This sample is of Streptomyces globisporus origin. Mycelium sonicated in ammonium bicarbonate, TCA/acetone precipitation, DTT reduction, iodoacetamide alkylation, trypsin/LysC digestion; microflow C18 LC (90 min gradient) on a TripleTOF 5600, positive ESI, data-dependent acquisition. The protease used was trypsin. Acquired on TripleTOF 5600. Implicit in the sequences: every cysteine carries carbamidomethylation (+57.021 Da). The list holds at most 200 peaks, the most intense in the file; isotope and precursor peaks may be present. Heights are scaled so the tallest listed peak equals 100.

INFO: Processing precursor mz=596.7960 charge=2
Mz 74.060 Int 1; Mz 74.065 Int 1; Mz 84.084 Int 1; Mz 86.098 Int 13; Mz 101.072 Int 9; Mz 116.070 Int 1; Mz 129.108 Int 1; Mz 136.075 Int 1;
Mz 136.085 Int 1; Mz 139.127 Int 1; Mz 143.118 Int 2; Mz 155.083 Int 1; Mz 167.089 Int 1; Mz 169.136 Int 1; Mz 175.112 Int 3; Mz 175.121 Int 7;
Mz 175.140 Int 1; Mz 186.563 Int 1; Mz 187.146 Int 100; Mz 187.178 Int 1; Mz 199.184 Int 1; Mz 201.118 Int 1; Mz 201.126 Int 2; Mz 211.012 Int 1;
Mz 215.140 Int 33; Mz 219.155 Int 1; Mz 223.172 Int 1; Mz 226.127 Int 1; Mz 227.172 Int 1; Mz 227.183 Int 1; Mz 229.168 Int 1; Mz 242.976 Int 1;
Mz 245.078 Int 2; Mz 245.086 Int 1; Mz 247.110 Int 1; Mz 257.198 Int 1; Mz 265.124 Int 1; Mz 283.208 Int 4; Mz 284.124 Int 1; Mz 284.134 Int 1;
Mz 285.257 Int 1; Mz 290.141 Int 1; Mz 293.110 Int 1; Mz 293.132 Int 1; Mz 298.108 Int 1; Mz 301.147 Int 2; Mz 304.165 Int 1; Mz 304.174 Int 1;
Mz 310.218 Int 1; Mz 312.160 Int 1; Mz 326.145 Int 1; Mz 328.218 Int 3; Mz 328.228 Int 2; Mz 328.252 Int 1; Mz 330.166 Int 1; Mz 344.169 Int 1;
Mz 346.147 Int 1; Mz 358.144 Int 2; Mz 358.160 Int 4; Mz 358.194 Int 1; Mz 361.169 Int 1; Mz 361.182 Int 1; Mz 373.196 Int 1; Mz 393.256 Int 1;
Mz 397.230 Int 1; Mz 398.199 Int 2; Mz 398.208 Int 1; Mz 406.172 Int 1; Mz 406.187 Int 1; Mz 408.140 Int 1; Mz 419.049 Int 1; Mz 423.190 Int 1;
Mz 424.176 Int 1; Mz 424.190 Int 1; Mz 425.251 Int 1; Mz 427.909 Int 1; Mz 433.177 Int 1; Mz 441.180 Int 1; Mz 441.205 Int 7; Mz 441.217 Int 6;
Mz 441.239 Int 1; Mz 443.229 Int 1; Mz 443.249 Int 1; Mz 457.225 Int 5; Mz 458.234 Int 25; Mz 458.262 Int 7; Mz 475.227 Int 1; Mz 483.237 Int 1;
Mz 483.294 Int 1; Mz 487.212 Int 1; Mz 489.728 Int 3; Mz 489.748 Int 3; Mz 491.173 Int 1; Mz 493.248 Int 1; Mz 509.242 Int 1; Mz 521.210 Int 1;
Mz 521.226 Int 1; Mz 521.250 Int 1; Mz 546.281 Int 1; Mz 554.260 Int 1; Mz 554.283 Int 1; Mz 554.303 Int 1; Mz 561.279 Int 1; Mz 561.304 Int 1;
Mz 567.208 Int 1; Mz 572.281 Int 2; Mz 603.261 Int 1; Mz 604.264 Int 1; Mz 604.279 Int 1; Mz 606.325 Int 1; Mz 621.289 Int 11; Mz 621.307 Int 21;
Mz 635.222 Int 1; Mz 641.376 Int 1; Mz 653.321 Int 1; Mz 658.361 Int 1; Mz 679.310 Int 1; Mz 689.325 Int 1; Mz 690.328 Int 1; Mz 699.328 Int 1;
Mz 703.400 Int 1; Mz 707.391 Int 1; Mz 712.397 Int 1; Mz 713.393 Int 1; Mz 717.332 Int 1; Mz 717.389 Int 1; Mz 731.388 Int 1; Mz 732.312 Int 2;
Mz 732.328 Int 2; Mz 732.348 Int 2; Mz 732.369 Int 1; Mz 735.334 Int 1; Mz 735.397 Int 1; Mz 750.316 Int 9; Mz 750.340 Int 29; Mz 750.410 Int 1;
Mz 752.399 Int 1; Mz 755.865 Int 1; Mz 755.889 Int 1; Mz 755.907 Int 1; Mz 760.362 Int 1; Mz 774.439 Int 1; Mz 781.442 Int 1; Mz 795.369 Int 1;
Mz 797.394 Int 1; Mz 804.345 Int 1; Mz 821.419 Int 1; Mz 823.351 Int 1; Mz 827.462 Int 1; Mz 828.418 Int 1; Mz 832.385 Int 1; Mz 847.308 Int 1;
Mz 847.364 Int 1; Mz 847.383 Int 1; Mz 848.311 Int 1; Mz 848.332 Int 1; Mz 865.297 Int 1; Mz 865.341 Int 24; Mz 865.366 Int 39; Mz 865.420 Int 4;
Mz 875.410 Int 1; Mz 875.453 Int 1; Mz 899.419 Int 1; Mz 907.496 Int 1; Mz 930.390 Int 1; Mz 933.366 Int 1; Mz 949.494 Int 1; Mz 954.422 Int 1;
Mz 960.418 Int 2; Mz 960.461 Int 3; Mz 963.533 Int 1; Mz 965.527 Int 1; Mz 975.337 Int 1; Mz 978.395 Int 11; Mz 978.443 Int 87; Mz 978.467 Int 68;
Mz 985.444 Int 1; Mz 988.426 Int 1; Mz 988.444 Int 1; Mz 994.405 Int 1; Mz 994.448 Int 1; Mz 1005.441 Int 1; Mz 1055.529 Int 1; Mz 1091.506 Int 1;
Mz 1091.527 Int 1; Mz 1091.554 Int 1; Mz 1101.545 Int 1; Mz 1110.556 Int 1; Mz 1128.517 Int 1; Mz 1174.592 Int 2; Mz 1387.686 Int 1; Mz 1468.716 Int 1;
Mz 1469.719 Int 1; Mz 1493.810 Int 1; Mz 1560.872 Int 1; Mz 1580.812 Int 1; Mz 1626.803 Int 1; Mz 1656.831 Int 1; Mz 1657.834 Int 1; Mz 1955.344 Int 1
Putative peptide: TILDEYPGER
Reliability: 99%
PTMs: none; Formula: C52H81N13O19; Mass error: +0.2 ppm; Cleavages seen: 9 of 9; Observed mass: 1191.577 Da; Residues whose order the peaks leave open: none
Peak labels:
a1: 74.060
imm. L/I: 86.098
imm. Y: 136.075
PG internal: 155.083
y1: 175.121
a2: 187.146
b2: 215.140
DE internal: 245.078
PGE internal: 284.124
EY internal: 293.110
y2: 304.165
b3-H2O: 310.218
b3: 328.228
LDE internal: 358.160
y3: 361.182
DEY internal: 408.140
y7-H2O^2: 424.176
y4-NH3: 441.205
b4: 443.249
y4: 458.234
y8^2: 489.728
LDEY internal: 521.226
y9^2: 546.281
b5-H2O: 554.283
b5: 572.281
y5-NH3: 604.279
y5: 621.307
b6-H2O: 717.332
y6-H2O: 732.328
y6: 750.340
y7-H2O: 847.364
y7-NH3: 848.332
y7: 865.366
y8-H2O: 960.461
y8: 978.443
y9: 1091.527